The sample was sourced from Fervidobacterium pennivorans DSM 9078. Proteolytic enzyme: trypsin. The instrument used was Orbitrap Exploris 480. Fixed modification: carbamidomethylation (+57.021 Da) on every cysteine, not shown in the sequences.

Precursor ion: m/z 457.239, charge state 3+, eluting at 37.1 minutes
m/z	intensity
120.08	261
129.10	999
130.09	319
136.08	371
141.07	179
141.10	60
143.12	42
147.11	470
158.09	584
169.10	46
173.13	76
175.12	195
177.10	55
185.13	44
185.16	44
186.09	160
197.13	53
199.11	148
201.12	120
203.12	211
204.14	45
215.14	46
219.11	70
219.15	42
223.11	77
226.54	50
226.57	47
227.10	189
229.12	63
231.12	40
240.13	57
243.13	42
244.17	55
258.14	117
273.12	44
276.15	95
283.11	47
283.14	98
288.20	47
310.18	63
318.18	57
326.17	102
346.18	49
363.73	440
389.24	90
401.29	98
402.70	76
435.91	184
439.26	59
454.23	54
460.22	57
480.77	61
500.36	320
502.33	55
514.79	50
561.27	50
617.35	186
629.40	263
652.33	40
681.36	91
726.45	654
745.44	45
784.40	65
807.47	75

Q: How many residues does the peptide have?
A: 11 residues in total.

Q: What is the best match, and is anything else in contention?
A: M(+15.99)YVNTKDILEK
Conf.: confident, 99%

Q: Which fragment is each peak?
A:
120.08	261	unassigned
129.10	999	y1-H2O
130.09	319	y1-NH3
136.08	371	imm. Y
141.07	179	unassigned
141.10	60	unassigned
143.12	42	unassigned
147.11	470	y1
158.09	584	unassigned
169.10	46	unassigned
173.13	76	unassigned
175.12	195	unassigned
177.10	55	unassigned
185.13	44	unassigned
185.16	44	unassigned
186.09	160	unassigned
197.13	53	unassigned
199.11	148	unassigned
201.12	120	unassigned
203.12	211	unassigned
204.14	45	unassigned
215.14	46	unassigned
219.11	70	unassigned
219.15	42	unassigned
223.11	77	unassigned
226.54	50	unassigned
226.57	47	unassigned
227.10	189	unassigned
229.12	63	unassigned
231.12	40	unassigned
240.13	57	unassigned
243.13	42	unassigned
244.17	55	unassigned
258.14	117	y2-H2O
273.12	44	unassigned
276.15	95	y2
283.11	47	a2
283.14	98	unassigned
288.20	47	unassigned
310.18	63	unassigned
318.18	57	unassigned
326.17	102	unassigned
346.18	49	b3-CH4SO
363.73	440	unassigned
389.24	90	y3
401.29	98	unassigned
402.70	76	unassigned
435.91	184	prec-CH4SO 3+
439.26	59	unassigned
454.23	54	unassigned
460.22	57	b4-CH4SO
480.77	61	y8 2+
500.36	320	unassigned
502.33	55	y4
514.79	50	unassigned
561.27	50	b5-CH4SO
617.35	186	y5
629.40	263	unassigned
652.33	40	unassigned
681.36	91	unassigned
726.45	654	unassigned
745.44	45	y6
784.40	65	unassigned
807.47	75	unassigned